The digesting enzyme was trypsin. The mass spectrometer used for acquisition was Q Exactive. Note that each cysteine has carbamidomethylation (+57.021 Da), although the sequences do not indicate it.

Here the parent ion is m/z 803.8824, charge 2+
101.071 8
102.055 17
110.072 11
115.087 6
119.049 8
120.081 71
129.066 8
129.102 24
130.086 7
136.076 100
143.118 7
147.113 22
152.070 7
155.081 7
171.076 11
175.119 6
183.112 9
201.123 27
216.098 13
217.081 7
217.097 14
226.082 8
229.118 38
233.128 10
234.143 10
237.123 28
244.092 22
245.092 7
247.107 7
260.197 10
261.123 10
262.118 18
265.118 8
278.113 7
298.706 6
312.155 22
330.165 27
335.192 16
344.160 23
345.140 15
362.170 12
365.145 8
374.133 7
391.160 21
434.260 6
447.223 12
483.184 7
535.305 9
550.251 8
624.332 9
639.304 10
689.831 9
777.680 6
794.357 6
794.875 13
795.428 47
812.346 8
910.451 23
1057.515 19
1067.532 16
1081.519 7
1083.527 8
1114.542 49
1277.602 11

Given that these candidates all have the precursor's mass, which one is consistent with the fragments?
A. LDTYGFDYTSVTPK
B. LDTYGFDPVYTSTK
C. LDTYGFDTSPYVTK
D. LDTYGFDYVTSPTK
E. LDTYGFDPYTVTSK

Select E (LDTYGFDPYTVTSK). b and y ion matches: 12 for A, 13 for B, 12 for C, 12 for D and 16 for E.

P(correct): 0.99
Ions assigned: [(136.08, "imm. Y"), (120.08, "imm. F"), (1114.54, "y(10)"), (795.43, "y(7)"), (229.12, "b(2)"), (237.12, "int(TY-CO)"), (330.17, "b(3)"), (201.12, "a(2)"), (129.10, "y(1)-H2O"), (910.45, "y(8)"), (344.16, "int(PYT-H2O)"), (147.11, "y(1)"), (312.16, "b(3)-H2O"), (1057.52, "y(9)"), (335.19, "y(3)"), (794.88, "parent-H2O++"), (362.17, "int(PYT)"), (1277.60, "y(11)"), (234.14, "y(2)"), (639.30, "y(11)++"), (261.12, "int(PY)"), (233.13, "int(PY-CO)"), (535.31, "y(5)"), (689.83, "y(12)++"), (265.12, "int(TY)"), (812.35, "b(7)"), (550.25, "b(5)"), (217.08, "int(DT)"), (130.09, "y(1)-NH3"), (483.18, "int(YGFD)"), (247.11, "int(TY-H2O)"), (434.26, "y(4)")]